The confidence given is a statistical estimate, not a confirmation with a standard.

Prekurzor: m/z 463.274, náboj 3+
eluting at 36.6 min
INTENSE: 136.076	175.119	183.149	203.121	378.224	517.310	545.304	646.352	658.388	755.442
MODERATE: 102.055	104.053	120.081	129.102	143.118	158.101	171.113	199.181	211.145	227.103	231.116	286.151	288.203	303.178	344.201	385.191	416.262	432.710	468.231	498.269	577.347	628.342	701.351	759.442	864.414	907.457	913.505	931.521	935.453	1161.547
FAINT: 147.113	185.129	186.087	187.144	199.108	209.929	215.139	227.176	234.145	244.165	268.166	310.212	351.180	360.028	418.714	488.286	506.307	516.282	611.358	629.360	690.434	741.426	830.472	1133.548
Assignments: immonium E (102.055), immonium M (104.053), y1+ (175.119), a2+ (203.121), b2+ (231.116), y2-NH3+ (286.151), y2+ (303.178), b3+ (344.201), y3+ (416.262), y4+ (517.310), b6-H2O+ (611.358), y5-H2O+ (628.342), y5+ (646.352), y6-H2O+ (741.426), y6+ (759.442), y7+ (830.472), y8-H2O+ (913.505), y8+ (931.521)
Ranking:
#1 MVIITALETIQR | 0.90
Formula: C61H110N16O18S | Monoisotopic mass: 1386.7905 Da | Share of listed intensity explained: 33% | Backbone bonds with an ion: 10 of 11 | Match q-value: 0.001 | Neutral mass: 1386.800 Da

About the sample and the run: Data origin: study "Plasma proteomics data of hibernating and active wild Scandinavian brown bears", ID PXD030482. Sample source (organism): Ursus arctos arctos. Experimental condition: material: blood plasma (EDTA); extract: 50K MWCO filter permeate. Digest: trypsin. MS instrument: Q Exactive HF | fragmentation: HCD.